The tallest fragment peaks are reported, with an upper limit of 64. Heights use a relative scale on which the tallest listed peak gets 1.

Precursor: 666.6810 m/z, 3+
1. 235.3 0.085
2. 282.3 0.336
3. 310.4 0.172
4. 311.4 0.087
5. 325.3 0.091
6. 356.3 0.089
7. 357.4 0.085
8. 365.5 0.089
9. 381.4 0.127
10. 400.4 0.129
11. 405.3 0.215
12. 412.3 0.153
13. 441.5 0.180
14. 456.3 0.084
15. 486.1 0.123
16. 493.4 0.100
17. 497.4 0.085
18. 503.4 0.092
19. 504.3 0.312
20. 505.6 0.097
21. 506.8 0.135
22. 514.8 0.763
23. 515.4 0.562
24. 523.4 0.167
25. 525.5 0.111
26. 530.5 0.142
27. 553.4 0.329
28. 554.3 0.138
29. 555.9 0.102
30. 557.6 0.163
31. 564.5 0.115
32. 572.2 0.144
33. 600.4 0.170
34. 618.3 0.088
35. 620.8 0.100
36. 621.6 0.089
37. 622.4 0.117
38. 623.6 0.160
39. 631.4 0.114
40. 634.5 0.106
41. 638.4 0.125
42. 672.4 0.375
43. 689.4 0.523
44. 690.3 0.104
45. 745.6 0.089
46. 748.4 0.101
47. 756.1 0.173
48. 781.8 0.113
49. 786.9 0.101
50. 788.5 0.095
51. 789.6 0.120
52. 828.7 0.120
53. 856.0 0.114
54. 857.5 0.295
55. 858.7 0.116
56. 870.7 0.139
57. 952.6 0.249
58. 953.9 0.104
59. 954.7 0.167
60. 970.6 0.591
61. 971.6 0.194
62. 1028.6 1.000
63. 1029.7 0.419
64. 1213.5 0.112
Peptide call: FAADNGIPAIPGEQLVTER 0.90
Chemical formula: C88H140N24O29 | Theoretical neutral mass: 1997.0218 Da | Precursor error: -0.3 ppm | Bond coverage: 6 of 18 | Measured neutral mass: 1997.021 Da | Order not fixed by the main ion series: F1-I7, P8-A9, P11-E13, Q14-L15, T17-R19
Annotated peaks: 1028.6 [y_9+] | 514.8 [y_9++] | 970.6 [b_10+] | 689.4 [b_7+] | 1029.7 [y_9+ M+1] | 672.4 [b_7-NH3+] | 504.3 [y_4+] | 857.5 [b_9+] | 405.3 [y_3+] | 971.6 [b_10+ M+1] | 486.1 [b_10++] | 525.5 [b_11-H2O++] | 690.3 [b_7+ M+1] | 788.5 [b_16-H2O++ or y_15-H2O++] | 745.6 [y_6+]

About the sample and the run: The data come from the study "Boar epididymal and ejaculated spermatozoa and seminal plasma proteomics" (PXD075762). Organism(s): Sus scrofa domesticus. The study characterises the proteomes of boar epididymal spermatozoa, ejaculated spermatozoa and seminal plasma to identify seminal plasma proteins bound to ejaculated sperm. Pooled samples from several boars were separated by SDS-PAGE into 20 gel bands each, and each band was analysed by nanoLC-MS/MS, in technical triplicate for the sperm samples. Conditions of this sample: strain: Pietrain; material: epididymal spermatozoa; health: mature fertile; fraction: gel band 14; extract: SDS extraction, SDS-PAGE in-gel tryptic digest. Protein cleavage by trypsin. Instrument: LTQ Orbitrap Velos, CID. Fragment m/z values are accurate only to about 0.5.